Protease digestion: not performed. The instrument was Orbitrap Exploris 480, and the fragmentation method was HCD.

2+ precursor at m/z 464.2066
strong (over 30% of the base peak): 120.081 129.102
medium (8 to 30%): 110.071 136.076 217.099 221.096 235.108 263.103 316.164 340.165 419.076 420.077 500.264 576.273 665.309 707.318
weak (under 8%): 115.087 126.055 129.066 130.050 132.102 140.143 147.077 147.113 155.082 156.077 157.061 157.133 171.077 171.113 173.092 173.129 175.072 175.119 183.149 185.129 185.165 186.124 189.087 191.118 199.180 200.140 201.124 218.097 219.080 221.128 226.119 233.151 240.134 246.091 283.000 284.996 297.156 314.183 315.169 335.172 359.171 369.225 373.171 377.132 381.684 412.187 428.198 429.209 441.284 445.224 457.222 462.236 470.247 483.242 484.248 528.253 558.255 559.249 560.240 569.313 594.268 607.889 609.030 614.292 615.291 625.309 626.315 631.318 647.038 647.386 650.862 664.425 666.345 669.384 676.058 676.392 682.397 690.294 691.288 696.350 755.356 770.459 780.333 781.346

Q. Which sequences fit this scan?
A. FDAKNMMA (very strong)

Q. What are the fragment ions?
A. y2 at 221.096, y5 at 594.268, y6 at 665.309, y7 at 780.333, b2 at 263.103, b4 at 462.236, b5 at 576.273, b6 at 707.318, b5-NH3 at 559.249, b6-NH3 at 690.294, a2 at 235.108, int. AKN at 314.183, int. DAK at 315.169, int. NMM at 377.132, int. DAKN at 429.209, int. AKNM at 445.224, immonium F at 120.081

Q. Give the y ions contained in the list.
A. y2, y5, y6 and y7.

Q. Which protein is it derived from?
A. Tubulin beta-3 chain (TUBB3, Q13509, Homo sapiens), residues 294 to 301 (not unique: other genes encoding it, 5).

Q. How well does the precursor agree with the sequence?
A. Calculated m/z: 464.2068; error: -0.4 ppm.

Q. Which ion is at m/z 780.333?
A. m/z 780.333, ion y7, the last 7 residues (DAKNMMA), charge 1+.